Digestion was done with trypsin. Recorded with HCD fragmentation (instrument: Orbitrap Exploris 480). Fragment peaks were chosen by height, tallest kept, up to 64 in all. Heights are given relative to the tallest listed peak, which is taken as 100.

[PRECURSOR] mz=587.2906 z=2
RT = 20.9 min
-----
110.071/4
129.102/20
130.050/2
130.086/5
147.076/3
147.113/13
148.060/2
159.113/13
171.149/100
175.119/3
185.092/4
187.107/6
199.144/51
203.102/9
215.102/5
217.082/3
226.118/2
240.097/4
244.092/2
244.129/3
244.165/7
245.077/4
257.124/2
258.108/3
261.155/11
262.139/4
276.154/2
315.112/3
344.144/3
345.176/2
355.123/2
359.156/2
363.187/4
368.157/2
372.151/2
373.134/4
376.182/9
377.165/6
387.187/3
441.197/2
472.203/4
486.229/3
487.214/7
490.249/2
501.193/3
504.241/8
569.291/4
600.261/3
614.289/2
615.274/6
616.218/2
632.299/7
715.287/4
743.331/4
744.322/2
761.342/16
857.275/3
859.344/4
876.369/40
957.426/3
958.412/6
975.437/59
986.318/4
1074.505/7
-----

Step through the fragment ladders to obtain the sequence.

The precursor ion (m/z 587.2906, charge 2+) has a neutral mass of 1172.567 Da.

y series read C-terminus first; origin at water plus a proton (19.018):
y1 147.113: +128.095 = K
y2 261.155: +114.042 = N
y3 376.182: +115.027 = D
y4 504.241: +128.059 = Q
y5 632.299: +128.058 = Q
y6 761.342: +129.043 = E
y7 876.369: +115.027 = D
y8 975.437: +99.068 = V
y9 1074.505: +99.068 = V
Beyond the last y ion, up to the whole peptide (MH+): 99.07 = V

VVVDEQQDNK matches; calculated mass 1172.567 Da.

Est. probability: 99%
Assigned peaks: [(129.102, "y1-H2O"), (130.086, "y1-NH3"), (147.113, "y1"), (171.149, "a2"), (187.107, "int. VD-CO"), (199.144, "b2"), (215.102, "int. VD"), (217.082, "int. DE-CO"), (240.097, "int. EQ-H2O"), (244.092, "int. QD"), (244.129, "y2-NH3"), (245.077, "int. DE"), (257.124, "int. QQ"), (258.108, "int. EQ"), (261.155, "y2"), (344.144, "int. VDE"), (355.123, "int. DEQ-H2O"), (359.156, "y3-NH3"), (372.151, "int. QQD"), (373.134, "int. DEQ"), (376.182, "y3"), (472.203, "int. VDEQ"), (486.229, "y4-H2O"), (487.214, "y4-NH3"), (501.193, "int. DEQQ"), (504.241, "y4"), (614.289, "y5-H2O"), (615.274, "y5-NH3"), (632.299, "y5"), (743.331, "y6-H2O"), (744.322, "y6-NH3"), (761.342, "y6"), (859.344, "y7-NH3"), (876.369, "y7"), (957.426, "y8-H2O"), (958.412, "y8-NH3"), (975.437, "y8"), (1074.505, "y9")]